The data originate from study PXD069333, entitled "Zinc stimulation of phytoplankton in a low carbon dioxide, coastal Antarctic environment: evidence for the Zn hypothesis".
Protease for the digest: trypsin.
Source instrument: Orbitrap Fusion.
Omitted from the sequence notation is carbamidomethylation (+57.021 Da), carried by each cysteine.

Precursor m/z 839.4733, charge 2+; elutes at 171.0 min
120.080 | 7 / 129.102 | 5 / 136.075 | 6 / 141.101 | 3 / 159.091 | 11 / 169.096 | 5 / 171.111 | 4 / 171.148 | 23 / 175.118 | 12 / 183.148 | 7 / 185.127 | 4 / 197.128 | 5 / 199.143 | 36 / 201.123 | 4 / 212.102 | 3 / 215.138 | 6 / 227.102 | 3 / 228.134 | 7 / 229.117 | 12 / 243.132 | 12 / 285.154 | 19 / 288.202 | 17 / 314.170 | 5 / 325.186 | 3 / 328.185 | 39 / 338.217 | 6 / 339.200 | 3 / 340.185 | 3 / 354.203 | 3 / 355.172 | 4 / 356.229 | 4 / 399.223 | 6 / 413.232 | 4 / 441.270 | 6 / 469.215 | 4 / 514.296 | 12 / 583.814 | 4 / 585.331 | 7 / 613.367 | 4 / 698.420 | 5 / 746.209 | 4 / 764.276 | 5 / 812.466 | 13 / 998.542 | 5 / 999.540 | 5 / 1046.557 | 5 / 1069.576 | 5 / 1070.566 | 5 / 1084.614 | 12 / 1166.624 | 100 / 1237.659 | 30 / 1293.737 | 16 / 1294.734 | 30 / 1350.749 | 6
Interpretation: VVEIAPAWNLAPELR (very strong)
PTMs: none
Elemental formula: C78H124N20O21
Error: +4.2 ppm
Intensity explained: 71%
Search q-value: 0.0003
Neutral mass: 1676.932 Da
Peaks accounted for:
1166.624	y10
328.185	b3
199.143	b2
1237.659	y11
171.148	a2
288.202	y2
812.466	y7
175.118	y1
514.296	y4
229.117	VE internal
243.132	EI internal
159.091	imm(W)
585.331	y5
228.134	NL internal
1350.749	y12
215.138	EI-CO internal
441.270	b4
1069.576	y9
999.540	y8 M+1
169.096	AP internal
698.420	y6
314.170	EIA internal
998.542	y8
185.127	IA internal
583.814	y10(2+)
201.123	VE-CO internal
355.172	PAW internal
469.215	PAWN internal
340.185	PEL internal
227.102	PE internal
141.101	AP-CO internal